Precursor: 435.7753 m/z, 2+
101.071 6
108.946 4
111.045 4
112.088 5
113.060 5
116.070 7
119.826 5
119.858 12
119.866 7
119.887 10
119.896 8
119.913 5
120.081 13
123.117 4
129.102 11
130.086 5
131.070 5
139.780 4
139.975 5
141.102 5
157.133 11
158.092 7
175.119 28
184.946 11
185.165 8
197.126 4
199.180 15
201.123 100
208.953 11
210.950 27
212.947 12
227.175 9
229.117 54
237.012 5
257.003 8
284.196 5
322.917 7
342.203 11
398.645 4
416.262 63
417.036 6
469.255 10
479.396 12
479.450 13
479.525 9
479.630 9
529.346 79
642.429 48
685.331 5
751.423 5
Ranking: {"DLLLGIAR": 0.95}
Formula: C39H71N11O11
Monoisotopic mass: 869.5335 Da
Error: +3.0 ppm
Intensity explained: 58%
Bonds covered: 4 of 7
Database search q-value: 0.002
Measured neutral mass: 869.536 Da
Residues the ladder does not order: D1-L2, G5-A7
Matched peaks:
101.071 6 ?
108.946 4 ?
111.045 4 ?
112.088 5 immonium R-NH3
113.060 5 ?
116.070 7 ?
119.826 5 ?
119.858 12 ?
119.866 7 ?
119.887 10 ?
119.896 8 ?
119.913 5 ?
120.081 13 ?
123.117 4 ?
129.102 11 ?
130.086 5 ?
131.070 5 ?
139.780 4 ?
139.975 5 ?
141.102 5 ?
157.133 11 ?
158.092 7 y1-NH3+
175.119 28 y1+
184.946 11 ?
185.165 8 ?
197.126 4 ?
199.180 15 internal LL-CO
201.123 100 a2+
208.953 11 ?
210.950 27 ?
212.947 12 ?
227.175 9 internal LL
229.117 54 b2+
237.012 5 ?
257.003 8 ?
284.196 5 internal LLG
322.917 7 ?
342.203 11 b3+
398.645 4 ?
416.262 63 y4+
417.036 6 ?
469.255 10 ?
479.396 12 ?
479.450 13 ?
479.525 9 ?
479.630 9 ?
529.346 79 y5+
642.429 48 y6+
685.331 5 ?
751.423 5 ?

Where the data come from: The origin of the sample is Homo sapiens. Experimental condition: extract: RIME chromatin immunoprecipitation. Digested with trypsin. Instrument = Q Exactive; fragmentation = HCD.